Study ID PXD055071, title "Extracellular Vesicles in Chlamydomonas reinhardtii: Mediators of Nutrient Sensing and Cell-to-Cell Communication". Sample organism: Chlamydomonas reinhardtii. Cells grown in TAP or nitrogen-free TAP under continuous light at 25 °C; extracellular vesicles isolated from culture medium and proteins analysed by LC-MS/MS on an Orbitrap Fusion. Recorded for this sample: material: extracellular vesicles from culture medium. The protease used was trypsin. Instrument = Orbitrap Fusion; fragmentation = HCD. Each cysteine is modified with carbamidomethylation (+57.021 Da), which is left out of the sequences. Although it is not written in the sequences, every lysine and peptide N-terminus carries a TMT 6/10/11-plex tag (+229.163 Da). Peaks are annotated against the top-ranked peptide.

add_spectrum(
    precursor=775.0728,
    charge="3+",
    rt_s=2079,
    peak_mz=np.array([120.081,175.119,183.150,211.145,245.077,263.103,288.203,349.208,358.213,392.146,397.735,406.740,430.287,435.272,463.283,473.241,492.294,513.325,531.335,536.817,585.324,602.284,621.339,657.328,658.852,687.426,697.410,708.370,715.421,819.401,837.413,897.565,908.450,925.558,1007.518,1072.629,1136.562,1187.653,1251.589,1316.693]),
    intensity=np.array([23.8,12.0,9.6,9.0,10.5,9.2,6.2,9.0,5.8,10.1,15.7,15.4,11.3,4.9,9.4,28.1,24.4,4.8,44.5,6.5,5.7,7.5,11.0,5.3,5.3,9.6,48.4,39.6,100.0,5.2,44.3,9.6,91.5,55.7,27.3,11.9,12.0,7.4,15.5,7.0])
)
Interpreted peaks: [(175.119, "y1 +R"), (288.203, "y2 +I"), (435.272, "y3 +F"), (492.294, "y4 +G"), (621.339, "y5 +E"), (708.370, "y6 +S"), (837.413, "y7 +E"), (908.450, "y8 +A"), (1007.518, "y9 +V"), (1136.562, "y10 +E"), (1251.589, "y11 +D"), (430.287, "b2 +TV"), (531.335, "b3 +T"), (715.421, "b5 +PS"), (925.558, "b7 +PL"), (1072.629, "b8 +F"), (1187.653, "b9 +D"), (1316.693, "b10 +E"), (819.401, "y7-H2O"), (513.325, "b3-H2O"), (697.410, "b5-H2O"), (687.426, "a5"), (897.565, "a7"), (183.150, "internal-PL-CO"), (211.145, "internal-PL"), (245.077, "internal-DE"), (263.103, "internal-FD"), (358.213, "internal-PLF"), (392.146, "internal-FDE"), (473.241, "internal-PLFD"), (602.284, "internal-PLFDE"), (657.328, "internal-PSPLFD"), (120.081, "F immonium")]
Top candidate: TVTPSPLFDEVAESEGFIR, probability 0.99
Modifications: only the fixed ones; Molecular formula: C102[13C]4H164N23[15N]O34; Precursor mass error: +0.8 ppm; Explained intensity: 92%; Backbone bonds with an ion: 15 of 18; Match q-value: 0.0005; From protein: Uncharacterized protein (CHLRE_01g024150v5, A8HQ14); Protein's organism: Chlamydomonas reinhardtii; Neutral mass: 2322.197 Da; Order not fixed by the main ion series: T1-V2, P4-S5, P6-L7